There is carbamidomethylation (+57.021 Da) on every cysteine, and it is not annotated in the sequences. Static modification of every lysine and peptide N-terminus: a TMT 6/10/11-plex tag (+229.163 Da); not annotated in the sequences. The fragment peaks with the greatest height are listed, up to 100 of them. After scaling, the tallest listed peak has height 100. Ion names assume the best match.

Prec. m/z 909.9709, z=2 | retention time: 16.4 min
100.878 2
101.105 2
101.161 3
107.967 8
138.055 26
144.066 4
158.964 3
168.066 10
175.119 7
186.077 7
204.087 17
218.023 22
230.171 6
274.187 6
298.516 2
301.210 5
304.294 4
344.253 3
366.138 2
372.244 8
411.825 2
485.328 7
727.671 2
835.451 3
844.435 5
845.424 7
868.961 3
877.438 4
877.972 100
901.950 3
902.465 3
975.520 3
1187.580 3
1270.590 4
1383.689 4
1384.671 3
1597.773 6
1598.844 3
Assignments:
175.119	y1 +R
274.187	y2 +V
844.435	y7
1187.580	y10 +QSQ
301.210	b1 +A
372.244	b2 +A
485.328	b3 +L
975.520	b7
344.253	a2
877.972	precursor-CH4SO++
230.171	tag ion
Leading candidate: AALM(ox)QSQGQQQEVR
Estimated confidence: very strong
Modified residues: oxidation on M4 | Protein: Nuclear mitotic apparatus protein 1 (Numa1, F1LW91) | Organism: Rattus norvegicus | Measured neutral mass: 1817.927 Da | Stretches of unproven order: Q5-Q7, G8-E12

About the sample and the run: Species: Rattus norvegicus. Sample details: material: adenohypophysis; multiplexed conditions: negative control and GnRH (gonadorelin) treated. The digest was prepared with trypsin. Setup: Q Exactive HF, HCD.